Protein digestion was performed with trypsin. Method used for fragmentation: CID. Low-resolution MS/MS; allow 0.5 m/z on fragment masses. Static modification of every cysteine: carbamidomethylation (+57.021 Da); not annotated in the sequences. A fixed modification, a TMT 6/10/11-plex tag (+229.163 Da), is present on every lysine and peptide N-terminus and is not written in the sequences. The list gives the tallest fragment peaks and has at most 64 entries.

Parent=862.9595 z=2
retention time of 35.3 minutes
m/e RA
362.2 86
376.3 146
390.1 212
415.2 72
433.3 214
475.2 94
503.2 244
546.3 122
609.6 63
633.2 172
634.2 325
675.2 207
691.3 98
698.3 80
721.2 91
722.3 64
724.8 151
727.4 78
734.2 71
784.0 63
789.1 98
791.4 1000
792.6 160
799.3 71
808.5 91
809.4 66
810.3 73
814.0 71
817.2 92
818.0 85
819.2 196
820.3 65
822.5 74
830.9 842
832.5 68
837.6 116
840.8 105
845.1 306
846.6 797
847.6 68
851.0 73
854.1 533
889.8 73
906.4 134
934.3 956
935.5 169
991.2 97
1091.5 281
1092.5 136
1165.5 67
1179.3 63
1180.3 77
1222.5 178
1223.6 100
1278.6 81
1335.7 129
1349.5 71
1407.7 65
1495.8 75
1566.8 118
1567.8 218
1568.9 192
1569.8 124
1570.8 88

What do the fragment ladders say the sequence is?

In neutral form, the 2+ precursor at m/z 862.9595 has a mass of 1723.904 Da.

y series read C-terminus first; origin at water plus a proton (19.018):
y1 376.3: +357.3 = K(+229.16)
y2 433.3: +57.0 = G
y3 546.3: +113.0 = L/I
y4 633.2: +86.9 = S
y5 734.2: +101.0 = T
y6 791.4: +57.2 = G
y7 906.4: +115.0 = D
y9 1091.5: +185.1 = a gap (could be A + N, or G + Q, in either order)
y10 1222.5: +131.0 = M
y11 1335.7: +113.2 = L/I
Subtracting the last y ion from MH+: 389.2 = C(+57.02) with the terminal +229.16

b ions read from the N-terminal end; the starting point is a proton (1.007):
b1 390.1: +389.1 = C(+57.02) with the terminal +229.16
b2 503.2: +113.1 = L/I
b3 634.2: +131.0 = M
b4 691.3: +57.1 = G
b5 819.2: +127.9 = Q
b6 934.3: +115.1 = D
b7 991.2: +56.9 = G
b9 1179.3: +188.1 = a gap (could be G + M, or S + T, in either order)
b11 1349.5: +170.2 = a gap (could be A + V, or G + L/I, in either order)
What is left from the last b ion to MH+ less water: 357.4 = K(+229.16)

Match: CIMGQDGTSLGK, calculated mass 1723.900 Da. These steps cannot tell L from I.

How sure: 99%
Annotation:
791.4: y6
934.3: b6
854.1: p-H2O^2
634.2: b3
1091.5: y9
503.2: b2
433.3: y2
390.1: b1
819.2: b5
1222.5: y10
633.2: y4
935.5: b6+i
376.3: y1
906.4: y7
1335.7: y11
546.3: y3
1223.6: y10+i
691.3: b4
991.2: b7
475.2: a2
362.2: a1
415.2: y2-H2O
1349.5: b11
734.2: y5
820.3: b5+i
1179.3: b9